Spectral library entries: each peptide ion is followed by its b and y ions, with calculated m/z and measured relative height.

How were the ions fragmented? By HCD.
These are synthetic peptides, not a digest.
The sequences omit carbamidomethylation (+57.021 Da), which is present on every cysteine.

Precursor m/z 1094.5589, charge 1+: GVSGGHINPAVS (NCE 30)
	373.208 [6] (y4)
	487.251 [4] (y5)
	495.231 [71] (b6)
	608.315 [85] (b7)
	722.358 [100] (b8)
	737.394 [4] (y7)
	794.416 [2] (y8)
	819.411 [6] (b9)
	851.437 [3] (y9)
	890.448 [25] (b10)
	938.469 [5] (y10)
	989.516 [42] (b11)

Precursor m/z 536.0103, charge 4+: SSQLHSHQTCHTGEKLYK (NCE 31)
	147.113 [39] (y1)
	175.071 [54] (b2)
	303.130 [19] (b3)
	310.176 [26] (y2)
	389.186 [12] (b7^2+)
	419.737 [28] (y7^2+)
	423.260 [12] (y3)
	435.191 [8] (b11^3+)
	453.215 [14] (b8^2+)
	468.874 [9] (b12^3+)
	501.245 [22] (y12^3+)
	530.256 [82] (y13^3+)
	551.355 [8] (y4)
	553.273 [14] (b5)
	568.282 [15] (y9^2+)
	575.942 [85] (y14^3+)
	613.637 [91] (y15^3+)
	618.806 [34] (y10^2+)
	656.323 [94] (y16^3+)
	665.643 [14] (b17^3+)
	682.835 [24] (y11^2+)
	685.334 [100] (y17^3+)
	737.419 [38] (y6)
	751.364 [21] (y12^2+)
	777.364 [11] (b7)
	794.880 [34] (y13^2+)
	838.467 [25] (y7)
	859.887 [10] (b15^2+)
	863.410 [16] (y14^2+)

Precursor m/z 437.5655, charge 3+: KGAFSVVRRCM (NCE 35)
	150.058 [1] (y1)
	186.124 [1] (b2)
	257.161 [1] (b3)
	295.668 [1] (b6^2+)
	310.089 [1] (y2)
	311.649 [1] (y4^2+)
	345.203 [1] (b7^2+)
	361.183 [1] (y5^2+)
	404.229 [1] (b4)
	410.718 [1] (y6^2+)
	423.253 [1] (b8^2+)
	454.234 [3] (y7^2+)
	466.190 [1] (y3)
	491.261 [1] (b5)
	501.304 [1] (b9^2+)
	527.768 [6] (y8^2+)
	563.286 [13] (y9^2+)
	590.330 [3] (b6)
	591.797 [100] (y10^2+)
	721.360 [1] (y5)
	907.460 [1] (y7)

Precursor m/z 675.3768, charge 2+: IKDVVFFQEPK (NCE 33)
	147.113 [7] (y1)
	242.186 [31] (b2)
	244.166 [59] (y2)
	357.213 [31] (b3)
	373.208 [9] (y3)
	425.247 [1] (b7^2+)
	456.282 [13] (b4)
	501.267 [13] (y4)
	555.350 [7] (b5)
	618.835 [51] (y10^2+)
	648.335 [27] (y5)
	702.419 [3] (b6)
	795.404 [60] (y6)
	849.487 [2] (b7)
	894.472 [52] (y7)
	977.545 [2] (b8)
	993.540 [30] (y8)
	1106.588 [4] (b9)
	1108.567 [100] (y9)
	1236.662 [4] (y10)

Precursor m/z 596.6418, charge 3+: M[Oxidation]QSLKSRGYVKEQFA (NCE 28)
	237.123 [28] (y2)
	276.101 [26] (b2)
	363.133 [9] (b3)
	424.226 [8] (b7^2+)
	452.737 [4] (b8^2+)
	534.269 [13] (b9^2+)
	583.803 [25] (b10^2+)
	592.807 [28] (y10^2+)
	647.850 [13] (b11^2+)
	656.854 [22] (y11^2+)
	712.372 [24] (b12^2+)
	713.396 [21] (y12^2+)
	721.388 [12] (y6)
	756.912 [100] (y13^2+)
	776.401 [38] (b13^2+)
	820.941 [11] (y14^2+)

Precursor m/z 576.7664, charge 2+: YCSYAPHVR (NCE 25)
	175.119 [5] (y1)
	274.187 [2] (y2)
	324.101 [34] (b2)
	411.133 [11] (b3)
	411.246 [1] (y3)
	415.219 [1] (y7^2+)
	495.235 [28] (y8^2+)
	508.299 [44] (y4)
	574.197 [1] (b4)
	579.336 [24] (y5)
	645.234 [3] (b5)
	742.399 [22] (y6)
	829.432 [100] (y7)
	879.345 [1] (b7)
	978.414 [2] (b8)
	989.462 [9] (y8)